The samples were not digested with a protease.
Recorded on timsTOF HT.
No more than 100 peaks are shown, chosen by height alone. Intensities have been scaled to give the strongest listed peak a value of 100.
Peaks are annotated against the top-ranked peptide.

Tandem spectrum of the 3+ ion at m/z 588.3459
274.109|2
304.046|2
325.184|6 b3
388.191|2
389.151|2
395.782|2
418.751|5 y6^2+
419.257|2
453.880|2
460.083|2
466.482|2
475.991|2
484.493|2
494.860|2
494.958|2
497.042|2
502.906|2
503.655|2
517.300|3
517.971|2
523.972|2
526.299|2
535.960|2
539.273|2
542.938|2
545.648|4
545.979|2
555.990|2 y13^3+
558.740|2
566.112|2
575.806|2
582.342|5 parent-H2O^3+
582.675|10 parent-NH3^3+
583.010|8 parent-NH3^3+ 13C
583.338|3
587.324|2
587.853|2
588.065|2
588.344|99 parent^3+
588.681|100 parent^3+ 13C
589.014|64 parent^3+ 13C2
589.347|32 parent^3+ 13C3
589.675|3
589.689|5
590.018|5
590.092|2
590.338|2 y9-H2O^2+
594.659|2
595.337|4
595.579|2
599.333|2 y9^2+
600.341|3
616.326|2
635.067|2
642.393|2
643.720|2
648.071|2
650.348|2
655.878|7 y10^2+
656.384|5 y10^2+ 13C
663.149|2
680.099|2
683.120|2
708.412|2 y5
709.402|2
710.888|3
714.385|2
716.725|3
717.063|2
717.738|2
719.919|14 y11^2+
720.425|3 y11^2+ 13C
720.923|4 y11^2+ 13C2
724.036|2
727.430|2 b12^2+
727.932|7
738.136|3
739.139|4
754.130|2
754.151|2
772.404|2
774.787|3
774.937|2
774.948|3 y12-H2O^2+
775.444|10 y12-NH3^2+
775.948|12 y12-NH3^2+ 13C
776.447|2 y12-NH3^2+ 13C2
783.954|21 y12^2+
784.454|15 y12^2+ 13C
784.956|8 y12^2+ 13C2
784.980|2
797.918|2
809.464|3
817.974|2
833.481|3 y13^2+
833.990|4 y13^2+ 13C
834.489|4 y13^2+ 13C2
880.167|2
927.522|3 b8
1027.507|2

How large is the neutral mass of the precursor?
Subtract 1.00728 from the m/z and multiply the result by 3: 1762.016 Da.

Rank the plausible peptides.
PVQKLFVDKIREYK, probability 99%